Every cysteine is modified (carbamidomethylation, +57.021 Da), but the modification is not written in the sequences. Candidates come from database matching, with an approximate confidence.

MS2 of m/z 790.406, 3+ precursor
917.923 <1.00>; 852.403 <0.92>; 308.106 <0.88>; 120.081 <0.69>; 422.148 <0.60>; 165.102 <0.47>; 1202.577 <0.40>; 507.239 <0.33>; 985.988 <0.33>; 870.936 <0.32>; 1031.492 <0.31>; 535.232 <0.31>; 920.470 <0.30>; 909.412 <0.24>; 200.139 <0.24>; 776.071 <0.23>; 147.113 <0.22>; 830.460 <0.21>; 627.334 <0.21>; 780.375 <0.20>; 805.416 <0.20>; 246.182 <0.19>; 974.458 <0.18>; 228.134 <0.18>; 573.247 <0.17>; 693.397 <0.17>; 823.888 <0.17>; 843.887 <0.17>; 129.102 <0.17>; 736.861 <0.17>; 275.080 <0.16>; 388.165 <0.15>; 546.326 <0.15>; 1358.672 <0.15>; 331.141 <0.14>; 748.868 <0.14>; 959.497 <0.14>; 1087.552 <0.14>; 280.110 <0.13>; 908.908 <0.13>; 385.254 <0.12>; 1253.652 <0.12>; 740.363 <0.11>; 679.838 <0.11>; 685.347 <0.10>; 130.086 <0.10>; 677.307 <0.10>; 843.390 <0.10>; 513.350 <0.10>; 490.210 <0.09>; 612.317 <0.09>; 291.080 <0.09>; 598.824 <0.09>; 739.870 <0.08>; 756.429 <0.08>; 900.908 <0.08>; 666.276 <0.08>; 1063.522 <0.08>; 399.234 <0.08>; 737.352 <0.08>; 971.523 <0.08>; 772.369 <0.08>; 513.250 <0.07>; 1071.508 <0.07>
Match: AGVK(+43.01)MVMIQDGPQNTGADKPLR, probability 90%
Chemical formula: C99H169N31O32S2
Theoretical neutral mass: 2368.1991 Da
Explained intensity: 21%
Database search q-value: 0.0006
Organism: Homo sapiens
Fragment annotation: {"a3": 200.139, "b3": 228.134, "y3": 385.254, "b4": 399.234, "b5-NH3": 513.250, "y4": 513.350, "y11(2+)": 598.824, "b6-NH3": 612.317, "y12(2+)": 627.334, "y14-H2O(2+)": 739.870, "y14-NH3(2+)": 740.363, "y14(2+)": 748.868, "y7": 756.429, "y15(2+)": 805.416, "y16(2+)": 870.936, "y17(2+)": 920.470, "y9": 971.523, "y18(2+)": 985.988, "y12": 1253.652}

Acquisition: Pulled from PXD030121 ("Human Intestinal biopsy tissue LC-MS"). The sample comes from Homo sapiens. Sample conditions: material: colon biopsy tissue; clinical group: severe ulcerative colitis; treatment: none (no infliximab history). The digesting enzyme was trypsin. Which instrument and fragmentation? Orbitrap Exploris 480 and HCD.